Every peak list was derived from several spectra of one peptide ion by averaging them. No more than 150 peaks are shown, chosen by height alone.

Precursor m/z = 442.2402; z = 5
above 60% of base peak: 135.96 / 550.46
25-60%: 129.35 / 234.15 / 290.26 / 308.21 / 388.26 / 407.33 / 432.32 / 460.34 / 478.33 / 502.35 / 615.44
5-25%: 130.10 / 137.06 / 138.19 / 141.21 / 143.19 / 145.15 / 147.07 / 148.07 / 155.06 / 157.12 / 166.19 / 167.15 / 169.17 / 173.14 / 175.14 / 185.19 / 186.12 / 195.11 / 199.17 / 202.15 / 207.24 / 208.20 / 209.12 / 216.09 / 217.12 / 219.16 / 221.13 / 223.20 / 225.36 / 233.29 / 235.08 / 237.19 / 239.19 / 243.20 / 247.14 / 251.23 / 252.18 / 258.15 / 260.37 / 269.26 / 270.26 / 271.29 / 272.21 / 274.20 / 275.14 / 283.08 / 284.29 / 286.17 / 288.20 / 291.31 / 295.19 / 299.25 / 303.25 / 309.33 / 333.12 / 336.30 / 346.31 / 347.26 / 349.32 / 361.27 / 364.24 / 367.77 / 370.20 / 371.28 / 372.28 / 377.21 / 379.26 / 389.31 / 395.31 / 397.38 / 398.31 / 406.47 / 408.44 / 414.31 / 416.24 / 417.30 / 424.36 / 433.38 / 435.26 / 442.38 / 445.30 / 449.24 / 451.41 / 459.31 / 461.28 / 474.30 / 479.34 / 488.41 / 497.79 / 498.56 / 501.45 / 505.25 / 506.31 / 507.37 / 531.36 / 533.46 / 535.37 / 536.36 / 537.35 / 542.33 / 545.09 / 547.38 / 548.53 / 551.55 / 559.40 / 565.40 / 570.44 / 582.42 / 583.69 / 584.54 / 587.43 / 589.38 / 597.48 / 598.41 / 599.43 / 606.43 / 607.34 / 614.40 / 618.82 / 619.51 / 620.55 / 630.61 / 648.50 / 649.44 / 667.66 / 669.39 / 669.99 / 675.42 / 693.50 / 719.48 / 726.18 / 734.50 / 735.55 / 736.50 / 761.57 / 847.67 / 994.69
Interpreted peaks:
147.07  y1 +K
234.15  y2 +S
347.26  y3 +I
460.34  y4 +I
597.48  y5 +H
734.50  y6 +H
847.67  y7 +L
994.69  y8 +F
432.32  y11+++ +QTA
308.21  b3 +AVH
407.33  b4 +V
478.33  b5 +A
565.40  b6 +S
693.50  b7 +Q
130.10  y1-NH3
547.38  b6-H2O
675.42  b7-H2O
143.19  a2
135.96  imm Y
408.44  b4 isotope
461.28  y4 isotope
479.34  b5 isotope
548.53  b6-H2O isotope
598.41  y5 isotope
735.55  y6 isotope
Suggested sequence: AVHVASQYGQTAFLHHIISK
Posterior probability: 99%
Modified residues: none | Elemental formula: C101H155N29O27 | Theoretical neutral mass: 2206.1647 Da | Order not fixed by the main ion series: A1-H3, Y8-G9, Q10-A12

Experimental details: organism=Zea mays. Fragment ions were generated by HCD. The fragment scans are low resolution (about ±0.5 m/z).